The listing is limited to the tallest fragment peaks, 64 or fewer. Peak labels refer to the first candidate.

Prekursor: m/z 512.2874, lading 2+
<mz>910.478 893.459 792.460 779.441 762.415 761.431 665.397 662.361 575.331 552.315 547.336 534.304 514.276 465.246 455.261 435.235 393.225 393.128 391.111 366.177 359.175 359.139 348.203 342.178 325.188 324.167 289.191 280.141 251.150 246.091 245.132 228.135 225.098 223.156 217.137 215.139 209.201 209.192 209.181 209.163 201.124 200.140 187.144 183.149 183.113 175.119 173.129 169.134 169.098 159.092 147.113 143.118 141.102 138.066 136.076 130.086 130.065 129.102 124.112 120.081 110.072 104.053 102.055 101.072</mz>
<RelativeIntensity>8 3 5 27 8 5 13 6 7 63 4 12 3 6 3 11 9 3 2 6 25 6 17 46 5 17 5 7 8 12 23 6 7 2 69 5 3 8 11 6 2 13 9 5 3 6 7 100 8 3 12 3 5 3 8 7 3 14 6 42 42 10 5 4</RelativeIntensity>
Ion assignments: M immonium at 104.053 | H immonium at 110.072 | a2 at 217.137 | int(LH-CO) at 223.156 | int(HS) at 225.098 | y4++ at 228.135 | b2 at 245.132 | int(MN) at 246.091 | int(LH) at 251.150 | y3-H2O at 324.167 | int(NLP) at 325.188 | y3 at 342.178 | int(PLH) at 348.203 | b3 at 359.175 | int(PLHS) at 435.235 | y4 at 455.261 | y5-H2O at 534.304 | y5 at 552.315 | y6 at 665.397 | y7-H2O at 761.431 | y7-NH3 at 762.415 | y7 at 779.441 | y8-NH3 at 893.459 | y8 at 910.478
Assignment: LMNLPLHSV [99%]
Molecular formula: C46H78N12O12S
Mass error: +1.9 ppm
Matched intensity: 55%
Bond coverage: 6 of 8
Species: Homo sapiens
Neutral mass: 1022.560 Da
Order not shown by the fragments: H7-V9

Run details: Taxon: Homo sapiens. The study compares the metaproteome (human and bacterial proteins) of chewing-stimulated saliva from patients with periodontitis, patients with dental caries and orally healthy individuals, with 10 subjects per group. Each saliva sample was analysed once by shotgun proteomics. Ions fragmented via HCD.